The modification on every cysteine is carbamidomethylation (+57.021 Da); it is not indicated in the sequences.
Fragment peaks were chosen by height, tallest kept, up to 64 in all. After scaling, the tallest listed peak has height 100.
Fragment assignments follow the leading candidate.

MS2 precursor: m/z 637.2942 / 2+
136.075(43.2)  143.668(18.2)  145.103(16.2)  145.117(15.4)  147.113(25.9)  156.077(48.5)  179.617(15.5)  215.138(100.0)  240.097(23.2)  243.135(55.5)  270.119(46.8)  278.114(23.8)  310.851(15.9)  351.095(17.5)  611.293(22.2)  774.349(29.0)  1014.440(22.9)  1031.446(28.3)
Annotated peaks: {"215.138": "a2", "243.135": "b2", "156.077": "y1", "270.119": "y2", "136.075": "imm Y", "774.349": "y6", "1031.446": "y8", "278.114": "int. YN", "1014.440": "y8-NH3", "611.293": "y5"}
Leading candidate: IEEQYNNINH (very strong)
Elemental formula: C54H80N16O20 | Monoisotopic mass: 1272.5735 Da | Mass error: +0.3 ppm | Bond coverage: 5 of 9 | Precursor neutral mass: 1272.574 Da

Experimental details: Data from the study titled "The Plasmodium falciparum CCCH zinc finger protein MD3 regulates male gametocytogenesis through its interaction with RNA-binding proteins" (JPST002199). The sample: organism: Plasmodium falciparum. Proteolytic enzyme: trypsin. Fragmentation was carried out by HCD.